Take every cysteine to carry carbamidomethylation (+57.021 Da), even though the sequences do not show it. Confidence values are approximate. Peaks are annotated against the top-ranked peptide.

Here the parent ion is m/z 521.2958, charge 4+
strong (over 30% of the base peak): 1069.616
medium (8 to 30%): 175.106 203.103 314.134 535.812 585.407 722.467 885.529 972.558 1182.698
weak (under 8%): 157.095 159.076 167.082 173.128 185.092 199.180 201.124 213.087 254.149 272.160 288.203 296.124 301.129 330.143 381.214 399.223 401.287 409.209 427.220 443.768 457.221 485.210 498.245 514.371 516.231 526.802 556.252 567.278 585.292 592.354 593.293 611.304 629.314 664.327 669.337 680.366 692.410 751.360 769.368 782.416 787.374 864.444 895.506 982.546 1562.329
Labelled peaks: y2 +IR at 288.203, y3 +I at 401.287, y4 +L at 514.371, y5 +A at 585.407, y6 +H at 722.467, y7 +Y at 885.529, y8 +S at 972.558, y9 +P at 1069.616, y10 +L at 1182.698, b2 +TT at 203.103, b5 +PDT at 516.231, b6 +L at 629.314, y9-NH3 2+ at 526.802, y18-NH3 2+ at 982.546, b2-H2O at 185.092, b6-H2O at 611.304, b8-H2O at 769.368, a2 at 175.106, a3 at 272.160, int. AS at 159.076, int. SL-CO at 173.128, int. SL at 201.124, int. PD at 213.087, int. TPD-H2O at 296.124, int. YH at 301.129, int. TPD at 314.134, int. PDTL at 427.220, int. PSYH at 485.210, int. PSYHA at 556.252, int. PSYHAL at 669.337
Call: TTPDTLASLLPSYHALIIR 0.99
Mods: none
Elemental formula: C95H156N24O28
Mass error: +1.0 ppm
Explained intensity: 82%
Backbone bonds with an ion: 12 of 18
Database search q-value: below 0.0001
Protein match: D-3-phosphoglycerate dehydrogenase (SMACR_03452, A0A8S8ZXM4)
Position in protein: 79-97
Measured neutral mass: 2081.154 Da

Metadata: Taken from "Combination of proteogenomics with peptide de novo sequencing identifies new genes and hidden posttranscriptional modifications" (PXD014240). The origin of the sample is Sordaria macrospora. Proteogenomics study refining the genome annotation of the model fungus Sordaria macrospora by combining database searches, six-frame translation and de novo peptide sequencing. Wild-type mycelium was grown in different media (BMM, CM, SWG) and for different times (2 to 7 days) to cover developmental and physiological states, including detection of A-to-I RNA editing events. Sample conditions: strain: R19027 (wild type); genotype: wild type; genome: PRJNA391581; material: mycelium; time: 7 days; medium: BMM liquid medium; method: trypsin digestion, pH 8. Cleavage enzyme: trypsin.